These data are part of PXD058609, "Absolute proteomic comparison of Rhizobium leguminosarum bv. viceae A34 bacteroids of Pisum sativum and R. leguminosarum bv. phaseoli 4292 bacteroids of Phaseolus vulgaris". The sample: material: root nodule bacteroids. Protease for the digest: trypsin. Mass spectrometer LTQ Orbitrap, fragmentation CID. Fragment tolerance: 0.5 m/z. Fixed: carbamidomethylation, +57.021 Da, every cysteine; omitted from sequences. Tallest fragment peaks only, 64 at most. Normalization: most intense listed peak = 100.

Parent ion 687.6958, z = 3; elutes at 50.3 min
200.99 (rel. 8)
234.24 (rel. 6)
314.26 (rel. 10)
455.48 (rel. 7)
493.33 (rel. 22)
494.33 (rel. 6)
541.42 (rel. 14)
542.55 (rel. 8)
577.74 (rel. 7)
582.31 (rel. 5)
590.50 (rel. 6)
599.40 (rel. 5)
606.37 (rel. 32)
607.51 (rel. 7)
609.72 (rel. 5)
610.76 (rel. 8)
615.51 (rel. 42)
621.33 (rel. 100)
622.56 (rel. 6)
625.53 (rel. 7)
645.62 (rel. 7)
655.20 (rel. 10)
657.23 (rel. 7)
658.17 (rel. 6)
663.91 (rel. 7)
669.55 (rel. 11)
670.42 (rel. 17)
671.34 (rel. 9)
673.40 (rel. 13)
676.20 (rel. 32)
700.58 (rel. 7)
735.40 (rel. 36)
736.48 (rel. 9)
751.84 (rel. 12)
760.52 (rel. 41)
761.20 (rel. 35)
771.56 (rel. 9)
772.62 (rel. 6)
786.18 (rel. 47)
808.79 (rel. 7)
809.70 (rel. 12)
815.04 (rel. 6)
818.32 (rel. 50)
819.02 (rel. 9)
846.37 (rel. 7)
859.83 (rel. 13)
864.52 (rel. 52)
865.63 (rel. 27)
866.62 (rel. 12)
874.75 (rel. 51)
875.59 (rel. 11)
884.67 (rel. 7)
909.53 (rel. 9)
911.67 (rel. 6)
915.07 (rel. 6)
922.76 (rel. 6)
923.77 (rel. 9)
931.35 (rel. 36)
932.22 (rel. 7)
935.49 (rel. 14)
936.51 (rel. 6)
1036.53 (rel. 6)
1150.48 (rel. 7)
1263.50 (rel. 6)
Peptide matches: {"AEIIDKKINTAEELCTGR": 0.99}
PTMs: only the fixed ones
Precursor error: +4.1 ppm
Bonds covered: 12 of 17
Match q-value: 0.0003
Order not shown by the fragments: A1-E2, K7-I8, C15-R18
Peak labels:
m/z 314.26: b3
m/z 493.33: y4
m/z 494.33: y4 13C
m/z 590.50: b11-H2O++
m/z 599.40: b11++
m/z 606.37: y5
m/z 607.51: y5 13C
m/z 621.33: y16+++
m/z 655.20: b12-H2O++
m/z 663.91: b12++
m/z 670.42: b6
m/z 671.34: b6 13C
m/z 735.40: y6
m/z 736.48: y6 13C
m/z 760.52: y13++
m/z 818.32: y14++
m/z 846.37: y7-H2O
m/z 864.52: y7
m/z 865.63: y7 13C
m/z 874.75: y15++
m/z 911.67: b8
m/z 931.35: y16++
m/z 935.49: y8
m/z 936.51: y8 13C
m/z 1036.53: y9
m/z 1150.48: y10